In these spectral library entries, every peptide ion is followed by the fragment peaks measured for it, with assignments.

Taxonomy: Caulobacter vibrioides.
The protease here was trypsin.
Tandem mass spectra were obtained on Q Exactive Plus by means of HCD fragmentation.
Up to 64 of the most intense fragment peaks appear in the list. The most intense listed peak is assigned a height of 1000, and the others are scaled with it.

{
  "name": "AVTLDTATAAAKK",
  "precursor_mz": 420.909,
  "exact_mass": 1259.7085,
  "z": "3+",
  "peak_list": [[66.793,197],[70.066,125],[72.082,845,"imm. V"],[74.061,231,"y1^2"],[84.045,79],[84.081,132,"imm. K-17"],[86.097,1000,"imm. L/I"],[101.071,81],[104.053,155],[115.087,118,"internal AA-28"],[129.102,407,"y1-18"],[143.081,80,"internal AA"],[143.118,995,"a2"],[147.113,82,"y1"],[157.134,71],[171.113,285,"b2"],[173.092,55,"internal TA"],[175.119,361],[177.031,131],[187.144,946,"internal TL-28"],[197.128,57,"internal TL-18"],[200.139,57,"internal AK"],[201.123,88,"internal VT"],[215.139,218,"internal TL"],[217.630,49],[229.118,56,"internal LD"],[229.612,63],[247.036,90],[253.149,69],[263.013,70],[272.156,116,"b3"],[275.208,81,"y2"],[281.024,66],[286.186,64,"y6-18^2"],[288.668,62],[299.036,89],[301.032,48],[303.177,127],[303.214,108],[312.155,63,"internal TLD-18"],[324.187,62],[325.185,96],[330.166,56,"internal TLD"],[335.500,61],[346.245,58,"y3"],[381.228,52,"y8^2"],[386.207,65],[416.259,73],[417.280,78,"y4"],[434.255,110],[436.255,71],[488.321,65,"y5"],[505.292,119],[507.289,76],[531.295,82],[576.328,84],[577.332,94],[578.328,91],[589.365,80,"y6"],[647.369,60],[649.366,62],[660.402,56,"y7"],[761.456,55,"y8"],[876.477,125,"y9"]]
}
Chance of being right: 0.99

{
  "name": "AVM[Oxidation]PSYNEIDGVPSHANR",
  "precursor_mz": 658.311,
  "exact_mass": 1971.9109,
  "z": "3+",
  "peak_list": [[136.076,56,"imm. Y"],[143.118,171,"a2"],[157.097,35,"internal GV"],[167.081,37,"internal PS-18"],[171.113,423,"b2"],[171.150,39],[175.119,125,"y1"],[181.097,36],[185.092,114,"internal PS"],[197.129,105,"internal VP"],[199.143,53],[215.138,40],[229.079,37],[244.092,47,"internal NE"],[254.149,55,"b3-64"],[275.106,135],[311.134,69],[312.154,38],[318.147,224,"b3"],[329.146,39],[341.174,315,"y6^2"],[344.182,73],[360.201,43,"y3"],[396.235,129],[414.246,153],[415.274,42],[472.207,37,"internal NEID"],[497.253,38,"y4"],[543.369,68],[591.242,116,"internal PSYNE"],[608.164,129],[608.674,53],[681.343,1000,"y6"],[730.447,74],[734.371,46],[738.275,42],[769.889,52],[770.400,40],[818.406,42],[828.393,67,"y15^2"],[837.429,186,"y8"],[875.434,162],[952.459,183,"y9"],[971.550,46],[988.520,41],[1065.542,122,"y10"],[1117.527,52]]
}
Chance of being right: 0.99